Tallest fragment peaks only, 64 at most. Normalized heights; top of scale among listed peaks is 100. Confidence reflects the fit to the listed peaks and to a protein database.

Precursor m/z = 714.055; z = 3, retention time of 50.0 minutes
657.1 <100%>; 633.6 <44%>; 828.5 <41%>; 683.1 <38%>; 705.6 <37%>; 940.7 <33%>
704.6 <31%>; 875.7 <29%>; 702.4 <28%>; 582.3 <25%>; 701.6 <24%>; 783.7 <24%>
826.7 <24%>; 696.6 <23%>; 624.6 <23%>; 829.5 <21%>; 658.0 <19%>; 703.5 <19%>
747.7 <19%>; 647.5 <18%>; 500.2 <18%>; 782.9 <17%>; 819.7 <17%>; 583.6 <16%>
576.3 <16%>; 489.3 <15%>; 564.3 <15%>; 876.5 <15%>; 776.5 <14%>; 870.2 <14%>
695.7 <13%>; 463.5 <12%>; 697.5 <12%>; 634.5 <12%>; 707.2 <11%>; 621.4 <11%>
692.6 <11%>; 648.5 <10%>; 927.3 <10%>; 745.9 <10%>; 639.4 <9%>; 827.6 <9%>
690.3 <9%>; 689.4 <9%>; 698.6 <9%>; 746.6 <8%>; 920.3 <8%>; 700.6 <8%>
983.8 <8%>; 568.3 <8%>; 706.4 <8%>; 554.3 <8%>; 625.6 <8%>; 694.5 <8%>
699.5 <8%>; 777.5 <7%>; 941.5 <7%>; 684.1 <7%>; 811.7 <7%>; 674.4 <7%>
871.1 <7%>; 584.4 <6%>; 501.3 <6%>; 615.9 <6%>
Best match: QR(me2)LPFSAPPGSVVEASSNLR
ID confidence: leaning
Not ruled out: none
Observed mass: 2139.143 Da
Assignments:
657.1 <100%> "y13++"; 633.6 <44%> "b12++"; 828.5 <41%> "b7"; 683.1 <38%> "b13++"; 705.6 <37%> "none"; 940.7 <33%> "none"
704.6 <31%> "none"; 875.7 <29%> "y8"; 702.4 <28%> "none"; 582.3 <25%> "none"; 701.6 <24%> "none"; 783.7 <24%> "none"
826.7 <24%> "b16++"; 696.6 <23%> "none"; 624.6 <23%> "none"; 829.5 <21%> "b7 isotope"; 658.0 <19%> "none"; 703.5 <19%> "none"
747.7 <19%> "b14++"; 647.5 <18%> "y6"; 500.2 <18%> "none"; 782.9 <17%> "none"; 819.7 <17%> "none"; 583.6 <16%> "none"
576.3 <16%> "y5"; 489.3 <15%> "y4"; 564.3 <15%> "none"; 876.5 <15%> "y8 isotope"; 776.5 <14%> "y7"; 870.2 <14%> "b17++"
695.7 <13%> "none"; 463.5 <12%> "b8++"; 697.5 <12%> "none"; 634.5 <12%> "none"; 707.2 <11%> "none"; 621.4 <11%> "none"
692.6 <11%> "y14++"; 648.5 <10%> "none"; 927.3 <10%> "b18++"; 745.9 <10%> "none"; 639.4 <9%> "none"; 827.6 <9%> "none"
690.3 <9%> "none"; 689.4 <9%> "none"; 698.6 <9%> "none"; 746.6 <8%> "none"; 920.3 <8%> "none"; 700.6 <8%> "none"
983.8 <8%> "b19++"; 568.3 <8%> "none"; 706.4 <8%> "none"; 554.3 <8%> "none"; 625.6 <8%> "none"; 694.5 <8%> "none"
699.5 <8%> "none"; 777.5 <7%> "y7 isotope"; 941.5 <7%> "none"; 684.1 <7%> "none"; 811.7 <7%> "b7-NH3"; 674.4 <7%> "none"
871.1 <7%> "none"; 584.4 <6%> "none"; 501.3 <6%> "none"; 615.9 <6%> "none"

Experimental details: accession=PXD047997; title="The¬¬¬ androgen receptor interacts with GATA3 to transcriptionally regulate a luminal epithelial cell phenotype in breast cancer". The sample was taken from Homo sapiens. Sample conditions: material: breast cancer cell line chromatin; extract: chromatin immunoprecipitation (RIME). Digest: trypsin. Fragmentation was carried out by CID, with LTQ Orbitrap Velos as the instrument. The fragment scans are low resolution (about ±0.5 m/z).